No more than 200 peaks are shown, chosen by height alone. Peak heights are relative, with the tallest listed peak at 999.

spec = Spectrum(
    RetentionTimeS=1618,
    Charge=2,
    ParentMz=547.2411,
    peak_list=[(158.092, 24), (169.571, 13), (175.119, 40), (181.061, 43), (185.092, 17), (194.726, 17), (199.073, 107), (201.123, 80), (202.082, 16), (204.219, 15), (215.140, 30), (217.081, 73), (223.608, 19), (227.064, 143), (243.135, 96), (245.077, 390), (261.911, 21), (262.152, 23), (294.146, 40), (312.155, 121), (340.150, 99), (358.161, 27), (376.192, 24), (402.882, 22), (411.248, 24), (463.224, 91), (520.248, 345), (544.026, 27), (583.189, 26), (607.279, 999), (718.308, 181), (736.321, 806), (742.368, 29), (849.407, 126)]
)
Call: EDIESGSNSR
How sure: 99%
PTMs: none; Error: -0.6 ppm; Explained intensity: 85%; Backbone bonds with an ion: 8 of 9
Peak annotations: 175.119 -> y1+ | 262.152 -> y2+ | 376.192 -> y3+ | 463.224 -> y4+ | 520.248 -> y5+ | 607.279 -> y6+ | 736.321 -> y7+ | 849.407 -> y8+ | 245.077 -> b2+ | 358.161 -> b3+ | 158.092 -> y1-NH3+ | 718.308 -> y7-H2O+ | 227.064 -> b2-H2O+ | 340.150 -> b3-H2O+ | 217.081 -> a2+ | 202.082 -> int(SN) | 215.140 -> int(IE-CO) | 243.135 -> int(IE)

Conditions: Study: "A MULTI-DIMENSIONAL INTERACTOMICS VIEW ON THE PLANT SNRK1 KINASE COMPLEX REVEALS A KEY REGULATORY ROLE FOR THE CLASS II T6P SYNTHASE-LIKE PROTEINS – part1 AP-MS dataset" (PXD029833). Sample species: Arabidopsis thaliana. Digest: trypsin.